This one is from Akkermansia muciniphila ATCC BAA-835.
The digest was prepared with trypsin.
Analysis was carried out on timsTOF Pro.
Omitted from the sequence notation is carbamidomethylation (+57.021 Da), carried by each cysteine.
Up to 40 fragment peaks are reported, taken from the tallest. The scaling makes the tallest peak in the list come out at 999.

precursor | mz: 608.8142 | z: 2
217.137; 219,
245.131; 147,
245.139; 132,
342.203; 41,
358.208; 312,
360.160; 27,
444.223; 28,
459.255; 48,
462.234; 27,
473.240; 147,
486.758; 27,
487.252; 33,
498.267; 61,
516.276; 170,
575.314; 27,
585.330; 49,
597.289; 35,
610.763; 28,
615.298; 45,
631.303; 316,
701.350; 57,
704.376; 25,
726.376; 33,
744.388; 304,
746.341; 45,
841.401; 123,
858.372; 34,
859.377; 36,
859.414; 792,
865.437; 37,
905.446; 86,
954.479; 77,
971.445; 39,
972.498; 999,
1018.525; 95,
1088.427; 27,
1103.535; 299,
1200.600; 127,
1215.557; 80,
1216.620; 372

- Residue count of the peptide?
  11 amino acid residues.

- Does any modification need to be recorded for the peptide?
  Negative.

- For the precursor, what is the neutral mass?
  Using (m/z − 1.00728) × 2, the mass is 1215.614 Da.

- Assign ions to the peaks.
  358.208 y3 +PNK; 459.255 y4 +T; 516.276 y5 +G; 631.303 y6 +D; 744.388 y7 +L; 972.498 y9 +ID; 1103.535 y10 +M; 245.131 b2 +IM; 473.240 b4 +ID; 701.350 b6 +LD; 859.414 b8 +GT; 498.267 y5-H2O; 726.376 y7-H2O; 954.479 y9-H2O; 217.137 a2; 1216.620 p; 342.203 IDL internal; 360.160 MID internal

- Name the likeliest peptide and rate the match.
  {"IMIDLDGTPNK": "99%"}

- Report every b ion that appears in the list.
  b2, b4, b6 and b8.

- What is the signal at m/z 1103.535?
  At m/z 1103.535: y10, corresponding to the last 10 residues (MIDLDGTPNK), charge 1+.

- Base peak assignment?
  The m/z 972.498 peak is y9, meaning the last 9 residues (IDLDGTPNK), charge 1+.

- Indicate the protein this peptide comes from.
  Enolase (eno_2, A0A6N2VIF9), residues 97 to 107; number of other genes with the same peptide: 1.